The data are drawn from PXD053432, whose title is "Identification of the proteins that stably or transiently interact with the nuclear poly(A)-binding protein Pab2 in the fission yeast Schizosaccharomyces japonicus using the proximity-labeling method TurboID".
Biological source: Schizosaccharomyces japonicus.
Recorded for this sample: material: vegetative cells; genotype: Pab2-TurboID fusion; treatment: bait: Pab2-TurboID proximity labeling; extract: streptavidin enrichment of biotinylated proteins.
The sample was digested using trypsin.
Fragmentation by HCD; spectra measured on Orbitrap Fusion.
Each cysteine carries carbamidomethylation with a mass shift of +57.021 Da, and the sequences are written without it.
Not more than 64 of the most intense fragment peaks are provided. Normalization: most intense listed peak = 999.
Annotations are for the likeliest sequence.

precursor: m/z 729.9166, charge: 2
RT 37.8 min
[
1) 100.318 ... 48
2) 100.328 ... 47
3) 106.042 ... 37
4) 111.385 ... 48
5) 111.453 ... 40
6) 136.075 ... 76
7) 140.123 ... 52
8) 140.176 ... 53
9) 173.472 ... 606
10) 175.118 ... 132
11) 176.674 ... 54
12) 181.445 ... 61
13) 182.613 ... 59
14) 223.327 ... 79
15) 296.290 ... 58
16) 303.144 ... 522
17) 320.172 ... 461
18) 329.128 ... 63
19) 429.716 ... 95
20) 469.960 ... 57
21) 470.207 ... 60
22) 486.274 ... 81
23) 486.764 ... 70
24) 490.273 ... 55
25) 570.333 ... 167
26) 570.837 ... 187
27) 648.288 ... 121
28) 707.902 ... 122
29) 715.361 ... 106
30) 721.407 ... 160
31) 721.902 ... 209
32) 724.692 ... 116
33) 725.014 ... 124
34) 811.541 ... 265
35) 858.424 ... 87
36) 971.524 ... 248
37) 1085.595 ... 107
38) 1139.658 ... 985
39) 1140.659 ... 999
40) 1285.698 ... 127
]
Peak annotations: 175.118 = y1 +R, 811.541 = y7, 1139.658 = y10 +PAC, 570.333 = y10^2, 320.172 = b2 +YR, 648.288 = b5 +PAC, 858.424 = b7 +PI, 429.716 = b7^2, 971.524 = b8 +I, 303.144 = b2-17, 721.407 = p-17^2, 329.128 = internal PAC, 136.075 = Imm-Y, 570.837 = y10^2 iso1, 721.902 = p-17^2 iso1, 1140.659 = y10 iso1
Best candidate: YRPACPIILVTR
Assignment confidence: 90%
PTMs: only the fixed ones
Monoisotopic mass: 1457.8177 Da
Precursor mass error: +0.7 ppm
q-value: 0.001
Protein: Pyruvate kinase (pyk1, B6K173)
Protein positions: 421-432
Neutral mass: 1457.819 Da